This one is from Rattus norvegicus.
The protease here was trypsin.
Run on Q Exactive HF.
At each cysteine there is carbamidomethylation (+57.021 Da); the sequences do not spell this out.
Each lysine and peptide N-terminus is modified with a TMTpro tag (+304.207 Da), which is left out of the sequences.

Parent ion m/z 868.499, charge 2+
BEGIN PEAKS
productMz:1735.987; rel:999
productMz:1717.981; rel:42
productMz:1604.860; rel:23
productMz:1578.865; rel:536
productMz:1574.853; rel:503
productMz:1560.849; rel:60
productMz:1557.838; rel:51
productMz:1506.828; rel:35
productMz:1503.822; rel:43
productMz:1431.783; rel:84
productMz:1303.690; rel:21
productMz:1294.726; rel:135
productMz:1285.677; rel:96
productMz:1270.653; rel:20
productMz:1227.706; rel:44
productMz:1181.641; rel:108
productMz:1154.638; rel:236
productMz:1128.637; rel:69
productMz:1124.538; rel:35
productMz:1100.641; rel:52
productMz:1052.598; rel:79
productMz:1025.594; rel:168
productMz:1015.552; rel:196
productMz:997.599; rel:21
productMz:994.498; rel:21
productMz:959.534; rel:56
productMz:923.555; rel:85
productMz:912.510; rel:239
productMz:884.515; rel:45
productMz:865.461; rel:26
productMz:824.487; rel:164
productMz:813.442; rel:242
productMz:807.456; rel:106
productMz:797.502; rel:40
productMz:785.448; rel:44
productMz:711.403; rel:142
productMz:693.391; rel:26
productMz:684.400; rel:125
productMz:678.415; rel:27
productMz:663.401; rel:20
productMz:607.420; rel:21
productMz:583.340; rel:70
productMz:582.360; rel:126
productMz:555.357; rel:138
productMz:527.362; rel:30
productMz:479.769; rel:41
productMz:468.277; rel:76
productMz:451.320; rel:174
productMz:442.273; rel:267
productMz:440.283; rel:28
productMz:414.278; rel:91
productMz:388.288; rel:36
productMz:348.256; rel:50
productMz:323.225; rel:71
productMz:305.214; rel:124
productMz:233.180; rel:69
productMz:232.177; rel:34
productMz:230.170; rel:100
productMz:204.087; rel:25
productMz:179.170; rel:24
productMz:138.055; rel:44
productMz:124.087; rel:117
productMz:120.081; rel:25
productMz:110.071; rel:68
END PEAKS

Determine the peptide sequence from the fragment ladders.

The neutral mass is 1734.983 Da for the 2+ precursor at m/z 868.499.

Beginning at water plus a proton (19.018), read the y ions from the C-terminus:
y1 451.320: +432.302 = K(+304.21)
y2 582.360: +131.040 = M
y3 711.403: +129.043 = E
y4 824.487: +113.084 = L/I
y5 923.555: +99.068 = V
y6 1052.598: +129.043 = E
y7 1181.641: +129.043 = E
y8 1294.726: +113.085 = L/I
Step from the last y ion to MH+: 441.26 = H with the terminal +304.21

b ions, from the N-terminus, starting at a proton (1.007):
b1 442.273: +441.266 = H with the terminal +304.21
b2 555.357: +113.084 = L/I
b3 684.400: +129.043 = E
b4 813.442: +129.042 = E
b5 912.510: +99.068 = V
b6 1025.594: +113.084 = L/I
b7 1154.638: +129.044 = E
b8 1285.677: +131.039 = M
From the last b ion to the whole peptide (MH+, less water): 432.30 = K(+304.21)

So the match is HLEEVLEMK, and its mass works out to 1734.984 Da. Telling L from I takes more than these masses.

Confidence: near certain
Fragment ions: 1735.987 = precursor | 442.273 = b(1) | 813.442 = b(4) | 912.510 = b(5) | 1154.638 = b(7) | 451.320 = y(1) | 1025.594 = b(6) | 824.487 = y(4) | 711.403 = y(3) | 555.357 = b(2) | 1294.726 = y(8) | 582.360 = y(2) | 684.400 = b(3) | 305.214 = cleaved tag | 1181.641 = y(7) | 807.456 = y(4)-NH3 | 1285.677 = b(8) | 414.278 = a(1) | 923.555 = y(5) | 1052.598 = y(6) | 110.071 = imm. H | 884.515 = a(5) | 785.448 = a(4) | 527.362 = a(2) | 693.391 = y(3)-H2O | 997.599 = a(6)